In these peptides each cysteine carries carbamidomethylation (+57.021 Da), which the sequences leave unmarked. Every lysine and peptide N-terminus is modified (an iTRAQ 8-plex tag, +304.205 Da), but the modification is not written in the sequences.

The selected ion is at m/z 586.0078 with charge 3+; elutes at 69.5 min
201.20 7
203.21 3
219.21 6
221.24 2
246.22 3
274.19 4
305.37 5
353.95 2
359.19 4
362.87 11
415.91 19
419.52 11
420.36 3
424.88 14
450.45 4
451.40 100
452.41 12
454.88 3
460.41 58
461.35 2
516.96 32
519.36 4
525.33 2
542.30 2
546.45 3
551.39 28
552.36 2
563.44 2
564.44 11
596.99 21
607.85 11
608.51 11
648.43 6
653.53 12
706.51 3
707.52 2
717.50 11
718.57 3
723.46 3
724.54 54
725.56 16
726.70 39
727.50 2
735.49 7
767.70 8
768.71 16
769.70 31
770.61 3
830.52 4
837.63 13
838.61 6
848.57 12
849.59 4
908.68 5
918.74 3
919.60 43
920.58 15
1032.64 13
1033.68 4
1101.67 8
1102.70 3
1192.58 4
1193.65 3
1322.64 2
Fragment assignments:
y1 +K	451.40
y2 +L	564.44
y3 +C	724.54
y3^2+	362.87
y4 +L	837.63
y4^2+	419.52
y5 +A	908.68
y5^2+	454.88
b1 +D	420.36
b2 +V	519.36
b3 +E	648.43
b4 +S	735.49
b5 +L	848.57
b5^2+	424.88
b6 +A	919.60
b6^2+	460.41
b7 +L	1032.64
b7^2+	516.96
b8 +C	1192.58
b8^2+	596.99
b9^2+ +L	653.53
y3-H2O	706.51
b4-H2O	717.50
b5-H2O	830.52
b5-H2O^2+	415.91
y1 isotope	452.41
b4-H2O isotope	718.57
y3 isotope	725.56
y4 isotope	838.61
b5 isotope	849.59
b6 isotope	920.58
b7 isotope	1033.68
b8 isotope	1193.65
Plausible peptides:
  DVESLALCLK 99%
Mods: only the fixed ones
Share of listed intensity explained: 71%
Backbone bonds with an ion: 9 of 9
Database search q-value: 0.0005
Measured neutral mass: 1755.002 Da
Order not fixed by the main ion series: none

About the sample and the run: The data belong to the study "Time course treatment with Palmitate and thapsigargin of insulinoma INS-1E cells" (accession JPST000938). The origin of the sample is Rattus rattus. Peptides were generated by digestion with trypsin. MS instrument: LTQ Orbitrap Velos | fragmentation: CID. Low-resolution MS/MS; allow 0.5 m/z on fragment masses.